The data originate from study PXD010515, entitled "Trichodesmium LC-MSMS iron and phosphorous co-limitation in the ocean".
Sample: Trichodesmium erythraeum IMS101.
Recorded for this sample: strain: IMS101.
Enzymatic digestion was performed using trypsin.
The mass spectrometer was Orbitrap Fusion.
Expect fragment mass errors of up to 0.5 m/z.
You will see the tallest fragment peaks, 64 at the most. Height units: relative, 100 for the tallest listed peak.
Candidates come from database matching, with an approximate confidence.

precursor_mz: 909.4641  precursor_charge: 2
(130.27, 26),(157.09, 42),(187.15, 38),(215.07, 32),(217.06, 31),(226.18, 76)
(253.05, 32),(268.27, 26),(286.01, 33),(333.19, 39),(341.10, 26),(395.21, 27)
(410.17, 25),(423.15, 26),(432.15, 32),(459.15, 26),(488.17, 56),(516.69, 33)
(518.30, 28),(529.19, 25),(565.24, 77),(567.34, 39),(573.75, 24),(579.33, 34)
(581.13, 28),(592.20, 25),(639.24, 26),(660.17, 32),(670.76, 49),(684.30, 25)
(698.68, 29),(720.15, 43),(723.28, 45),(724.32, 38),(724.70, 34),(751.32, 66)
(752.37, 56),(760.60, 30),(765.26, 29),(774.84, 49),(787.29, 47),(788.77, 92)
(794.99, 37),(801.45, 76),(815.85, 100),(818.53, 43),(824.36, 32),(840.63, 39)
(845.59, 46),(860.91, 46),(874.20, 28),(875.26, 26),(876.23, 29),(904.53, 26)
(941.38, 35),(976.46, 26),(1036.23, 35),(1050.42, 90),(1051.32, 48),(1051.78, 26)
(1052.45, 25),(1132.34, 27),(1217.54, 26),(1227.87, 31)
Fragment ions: 157.09 -> a(2); 268.27 -> b(3)-18; 286.01 -> b(3); 333.19 -> y(3); 432.15 -> y(4); 579.33 -> y(5); 787.29 -> b(8); 874.20 -> y(16)^2 or b(9)
ID: AITISTSISTTYM(ox)VEGK
Estimated confidence: very likely, 90%
Modifications: oxidation on M13 | Chemical formula: C78H132N18O29S | Mass error: +0.4 ppm | Bonds covered: 5 of 16 | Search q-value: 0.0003 | Neutral mass: 1816.914 Da